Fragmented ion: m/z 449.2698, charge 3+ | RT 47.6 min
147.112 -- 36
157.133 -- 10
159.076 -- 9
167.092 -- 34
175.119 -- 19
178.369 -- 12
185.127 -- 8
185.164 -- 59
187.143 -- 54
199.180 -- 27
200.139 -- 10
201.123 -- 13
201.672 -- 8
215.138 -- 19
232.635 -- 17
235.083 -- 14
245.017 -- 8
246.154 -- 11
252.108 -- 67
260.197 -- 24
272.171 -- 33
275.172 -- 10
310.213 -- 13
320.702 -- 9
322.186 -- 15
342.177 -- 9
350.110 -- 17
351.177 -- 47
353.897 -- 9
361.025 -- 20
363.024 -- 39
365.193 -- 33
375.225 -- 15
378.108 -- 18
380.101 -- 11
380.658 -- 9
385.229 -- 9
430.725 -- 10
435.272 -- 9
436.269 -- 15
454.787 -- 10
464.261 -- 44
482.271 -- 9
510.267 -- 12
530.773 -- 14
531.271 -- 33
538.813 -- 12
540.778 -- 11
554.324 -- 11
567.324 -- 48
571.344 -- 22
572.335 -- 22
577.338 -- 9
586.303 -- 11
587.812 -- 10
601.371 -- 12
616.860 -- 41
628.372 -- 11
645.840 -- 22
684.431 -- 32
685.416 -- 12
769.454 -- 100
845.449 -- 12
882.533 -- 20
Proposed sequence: LVGH[+57.0215]IPANNLLK - 0.90
Mods: carbamidomethylation on H4
Calculated mass: 1344.7878 Da
Measured neutral mass: 1344.788 Da
Order taken from the database: P6-A7
Interpreted peaks:
- y1, 147.112
- a2, 185.164
- y3²⁺, 187.143
- b4²⁺, 232.635
- y2, 260.197
- internal-NNL, 342.177
- internal-VGH[+57.0215], 351.177
- internal-GH[+57.0215]I, 365.193
- y7²⁺, 385.229
- a4, 436.269
- b4, 464.261
- internal-PANNL, 510.267
- y9²⁺, 538.813
- y10²⁺, 567.324
- b5, 577.338
- y5, 601.371
- y11²⁺, 616.860
- y7, 769.454
- y8, 882.533

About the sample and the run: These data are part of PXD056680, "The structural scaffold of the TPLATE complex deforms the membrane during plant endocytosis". Origin (species): Arabidopsis thaliana. For digestion, trypsin was used.